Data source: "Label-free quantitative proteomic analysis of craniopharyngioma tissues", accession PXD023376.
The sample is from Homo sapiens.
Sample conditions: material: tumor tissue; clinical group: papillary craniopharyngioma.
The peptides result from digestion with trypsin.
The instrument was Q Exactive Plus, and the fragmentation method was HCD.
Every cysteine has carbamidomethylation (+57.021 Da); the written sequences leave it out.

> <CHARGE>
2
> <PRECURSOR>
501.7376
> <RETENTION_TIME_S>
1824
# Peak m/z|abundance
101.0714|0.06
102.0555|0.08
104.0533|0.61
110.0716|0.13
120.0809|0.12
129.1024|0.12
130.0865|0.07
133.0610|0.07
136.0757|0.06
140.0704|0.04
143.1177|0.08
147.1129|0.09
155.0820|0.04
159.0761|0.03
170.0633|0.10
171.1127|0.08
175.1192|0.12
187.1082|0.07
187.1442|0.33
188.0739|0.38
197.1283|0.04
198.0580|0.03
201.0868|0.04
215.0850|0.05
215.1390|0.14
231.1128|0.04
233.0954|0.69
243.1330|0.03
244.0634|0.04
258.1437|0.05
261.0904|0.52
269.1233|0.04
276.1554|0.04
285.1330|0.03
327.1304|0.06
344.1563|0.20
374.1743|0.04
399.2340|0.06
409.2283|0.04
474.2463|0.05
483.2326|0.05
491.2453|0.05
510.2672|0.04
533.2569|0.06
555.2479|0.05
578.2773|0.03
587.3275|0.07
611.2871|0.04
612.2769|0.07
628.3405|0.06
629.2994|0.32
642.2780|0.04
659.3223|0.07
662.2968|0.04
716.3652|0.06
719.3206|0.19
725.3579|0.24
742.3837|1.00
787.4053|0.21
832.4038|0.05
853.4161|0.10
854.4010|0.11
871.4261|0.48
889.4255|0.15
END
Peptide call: MELERPGGN (99%)
Intensity explained: 59% | Bonds covered: 5 of 8 | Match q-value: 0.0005 | Protein: Fibrinogen alpha chain (FGA, P02671) | Residues: 259-267 | Observed mass: 1001.461 Da | Stretches of unproven order: E4-R5, P6-G8
Labelled peaks:
y7: 742.38
a2: 233.10
imm M: 104.05
b2: 261.09
y8: 871.43
y6: 629.30
y7-17: 725.36
y4: 344.16
internal-EL-28: 215.14
y8-17: 854.40
y8-18: 853.42
imm E: 102.06
y6-17: 612.28
y1: 133.06
b5: 659.32
internal-LER: 399.23
y4-17: 327.13
y5-17: 483.23
internal-PG: 155.08
b3: 374.17
y6-18: 611.29
internal-EL: 243.13